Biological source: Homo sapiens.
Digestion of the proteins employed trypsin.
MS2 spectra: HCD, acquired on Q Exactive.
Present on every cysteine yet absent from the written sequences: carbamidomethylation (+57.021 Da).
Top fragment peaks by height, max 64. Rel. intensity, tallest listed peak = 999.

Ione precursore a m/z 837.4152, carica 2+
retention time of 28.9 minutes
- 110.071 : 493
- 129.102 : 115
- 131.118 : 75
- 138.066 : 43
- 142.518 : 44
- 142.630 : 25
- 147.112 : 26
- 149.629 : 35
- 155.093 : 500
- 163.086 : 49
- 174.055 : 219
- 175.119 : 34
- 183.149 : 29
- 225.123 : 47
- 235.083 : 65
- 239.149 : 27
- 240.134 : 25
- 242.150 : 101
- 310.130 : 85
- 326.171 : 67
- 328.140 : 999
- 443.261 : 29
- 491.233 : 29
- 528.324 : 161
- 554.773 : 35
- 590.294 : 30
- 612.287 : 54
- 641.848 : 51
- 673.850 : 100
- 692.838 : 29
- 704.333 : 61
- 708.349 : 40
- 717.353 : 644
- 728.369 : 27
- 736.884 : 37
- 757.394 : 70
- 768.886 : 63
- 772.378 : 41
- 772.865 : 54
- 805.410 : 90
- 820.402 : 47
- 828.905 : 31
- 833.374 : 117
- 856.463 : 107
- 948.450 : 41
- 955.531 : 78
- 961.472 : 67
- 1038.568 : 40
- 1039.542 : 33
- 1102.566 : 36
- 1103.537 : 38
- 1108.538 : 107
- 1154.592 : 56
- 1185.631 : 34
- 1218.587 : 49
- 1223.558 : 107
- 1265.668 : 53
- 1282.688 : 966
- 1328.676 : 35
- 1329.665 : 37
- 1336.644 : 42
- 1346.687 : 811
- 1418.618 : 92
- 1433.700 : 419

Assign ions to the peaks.
y1+ at 147.112, y5+ at 528.324, y7+ at 757.394, y8+ at 856.463, y9+ at 955.531, y10+ at 1102.566, y12+ at 1346.687, y12++ at 673.850, y13++ at 768.886, b2+ at 328.140, y1-H2O+ at 129.102, y10-CH4SO+ at 1038.568, y11-CH4SO+ at 1185.631, y12-CH4SO+ at 1282.688, y12-H2O+ at 1328.676, y12-NH3+ at 1329.665, y12-CH4SO++ at 641.848, y13-CH4SO++ at 736.884, b2-H2O+ at 310.130, p-CH4SO++ at 805.410, p-NH3++ at 828.905, internal PFM[Oxidation]V at 491.233, imm. H at 110.071

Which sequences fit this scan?
HW[Trp->Kynurenin]PFM[Oxidation]VVNDAGRPK
Assignment confidence: very likely

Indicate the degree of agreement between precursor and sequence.
Compared with the calculated m/z (837.4145), the error amounts to +0.9 ppm.

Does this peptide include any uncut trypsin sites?
Missed cleavages: none.

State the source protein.
Heat shock cognate 71 kDa protein (HSPA8, P11142), residues 89 to 102.